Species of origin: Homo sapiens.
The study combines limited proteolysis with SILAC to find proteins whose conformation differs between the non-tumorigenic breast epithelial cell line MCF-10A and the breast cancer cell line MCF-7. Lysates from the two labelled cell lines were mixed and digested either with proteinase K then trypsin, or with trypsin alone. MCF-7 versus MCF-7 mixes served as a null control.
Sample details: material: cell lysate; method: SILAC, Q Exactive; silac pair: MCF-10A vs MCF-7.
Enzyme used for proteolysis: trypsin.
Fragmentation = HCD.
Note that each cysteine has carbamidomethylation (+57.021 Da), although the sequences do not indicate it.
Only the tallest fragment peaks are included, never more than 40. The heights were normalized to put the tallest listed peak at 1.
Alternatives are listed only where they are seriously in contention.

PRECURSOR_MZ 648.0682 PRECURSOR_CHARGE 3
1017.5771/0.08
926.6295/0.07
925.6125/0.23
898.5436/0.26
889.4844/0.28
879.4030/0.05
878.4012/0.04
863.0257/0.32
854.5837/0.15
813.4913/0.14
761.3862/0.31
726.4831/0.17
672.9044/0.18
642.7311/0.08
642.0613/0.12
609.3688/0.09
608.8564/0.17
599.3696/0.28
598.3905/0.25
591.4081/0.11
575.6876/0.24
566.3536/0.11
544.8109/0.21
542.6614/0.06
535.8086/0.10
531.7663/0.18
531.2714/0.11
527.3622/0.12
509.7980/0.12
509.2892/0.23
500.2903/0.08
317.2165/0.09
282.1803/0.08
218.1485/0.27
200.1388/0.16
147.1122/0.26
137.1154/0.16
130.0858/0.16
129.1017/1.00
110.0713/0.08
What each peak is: y1+ +K (147.1122), y2+ +A (218.1485), y3+ +V (317.2165), y6+ +PAL (598.3905), y7+ +K (726.4831), y8+ +K (854.5837), y9+ +A (925.6125), y10++ +K (527.3622), y11++ +K (591.4081), b6+ (761.3862), b7+ +K (889.4844), b8+ +K (1017.5771), b8++ (509.2892), b9++ +A (544.8109), b10++ +K (608.8564), b11++ +K (672.9044), b14++ +PAL (813.4913), b15++ +V (863.0257), b16++ +A (898.5436), y1-H2O+ (129.1017), y1-NH3+ (130.0858), y2-H2O+ (200.1388), b8-H2O++ (500.2903), b9-H2O++ (535.8086), prec-H2O+++ (642.0613), PAL internal (282.1803)
Peptide candidates:
1. LRQYAEKKAKKPALVAK (confidence 99%)
Monoisotopic mass: 1941.1888 Da
Mass error: -3.1 ppm
Share of listed intensity explained: 77%
Backbone bonds with an ion: 9 of 16
Source protein: Elongation factor 1-delta (EEF1D, P29692)
Residues: 179-195
Taxon: Homo sapiens
Order taken from the database: L1-E6, P12-L14